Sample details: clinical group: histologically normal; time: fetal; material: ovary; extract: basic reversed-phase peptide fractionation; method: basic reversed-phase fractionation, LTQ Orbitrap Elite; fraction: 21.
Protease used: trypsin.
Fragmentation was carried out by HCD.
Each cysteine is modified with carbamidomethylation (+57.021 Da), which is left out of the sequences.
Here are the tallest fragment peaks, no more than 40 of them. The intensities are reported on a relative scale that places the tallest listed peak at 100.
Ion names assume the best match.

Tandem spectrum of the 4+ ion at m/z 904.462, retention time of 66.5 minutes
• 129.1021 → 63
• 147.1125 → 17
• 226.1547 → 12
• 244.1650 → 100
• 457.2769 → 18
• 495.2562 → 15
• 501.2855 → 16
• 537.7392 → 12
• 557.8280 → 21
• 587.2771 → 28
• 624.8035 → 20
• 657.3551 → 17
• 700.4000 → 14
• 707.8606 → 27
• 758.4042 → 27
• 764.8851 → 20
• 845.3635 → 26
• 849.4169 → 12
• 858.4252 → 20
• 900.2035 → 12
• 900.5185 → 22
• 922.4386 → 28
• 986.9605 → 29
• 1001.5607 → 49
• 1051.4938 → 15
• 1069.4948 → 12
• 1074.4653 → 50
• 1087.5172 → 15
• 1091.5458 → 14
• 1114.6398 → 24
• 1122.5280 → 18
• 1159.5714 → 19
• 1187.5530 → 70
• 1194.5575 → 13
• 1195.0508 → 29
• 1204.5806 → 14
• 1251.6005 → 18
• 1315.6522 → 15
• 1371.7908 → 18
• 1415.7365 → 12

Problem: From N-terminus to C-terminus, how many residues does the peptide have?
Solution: 32 residues in total.

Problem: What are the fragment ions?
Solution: y2 (244.1650), b10 (1187.5530), y1-H2O (129.1021), b9 (1074.4653), y9 (1001.5607), b21²⁺ isotope (1195.0508), b16²⁺ (986.9605), b15²⁺ (922.4386), b5 (587.2771), b12²⁺ (707.8606), b7 (845.3635), y10 (1114.6398), y8 (900.5185), y10²⁺ (557.8280), b13²⁺ (764.8851), b19²⁺ (1122.5280), y13 (1371.7908), y4 (457.2769), y1 (147.1125), y9²⁺ (501.2855), b17²⁺ (1051.4938), b11 (1315.6522), y6 (700.4000), b29³⁺ (1091.5458), b21²⁺ (1194.5575), y2-H2O (226.1547), precursor-NH3⁴⁺ (900.2035), b9²⁺ (537.7392), b14-NH3²⁺ (849.4169)

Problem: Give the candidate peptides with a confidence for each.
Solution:
1) VRESDEETQIKVNWEEEAASGLLTSLKDNVPK	almost certain

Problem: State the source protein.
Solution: Apolipoprotein B-100 (APOB, P04114), residues 4045 to 4076.

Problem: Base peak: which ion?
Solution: The ion y2 accounts for m/z 244.1650: the last 2 residues (PK), charge 1+.